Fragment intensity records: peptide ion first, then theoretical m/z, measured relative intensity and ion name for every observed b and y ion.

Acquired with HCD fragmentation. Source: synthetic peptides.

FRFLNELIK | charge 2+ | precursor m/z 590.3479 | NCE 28
147.113 [57] y1+
260.197 [36] y2+
339.690 [2] b5++
373.281 [11] y3+
404.211 [21] b6++
451.245 [1] b3+
460.753 [12] b7++
502.324 [2] y4+
517.295 [2] b8++
564.329 [4] b4+
616.366 [2] y5+
678.372 [6] b5+
729.451 [2] y6+
807.415 [76] b6+
876.519 [16] y7+
920.499 [100] b7+
1033.583 [72] b8+

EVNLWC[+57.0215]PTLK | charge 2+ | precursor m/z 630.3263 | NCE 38
147.113 [13] y1+
229.118 [19] b2+
260.197 [20] y2+
343.161 [22] b3+
361.245 [12] y3+
456.245 [2] b4+
458.297 [100] y4+
618.328 [40] y5+
804.407 [25] y6+
917.491 [6] y7+
1031.534 [7] y8+

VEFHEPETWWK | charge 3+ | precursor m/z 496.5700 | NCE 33
147.113 [53] y1+
229.118 [39] b2+
260.139 [5] y3++
310.663 [3] y4++
321.648 [7] b5++
333.192 [79] y2+
370.174 [2] b6++
376.187 [2] b3+
423.711 [14] y6++
513.246 [12] b4+
519.271 [27] y3+
556.762 [50] y8++
620.319 [33] y4+
630.296 [32] y9++
642.288 [18] b5+
694.817 [30] y10++
739.341 [2] b6+
749.362 [10] y5+
846.414 [100] y6+
868.384 [3] b7+
969.431 [2] b8+
975.457 [26] y7+
1112.516 [6] y8+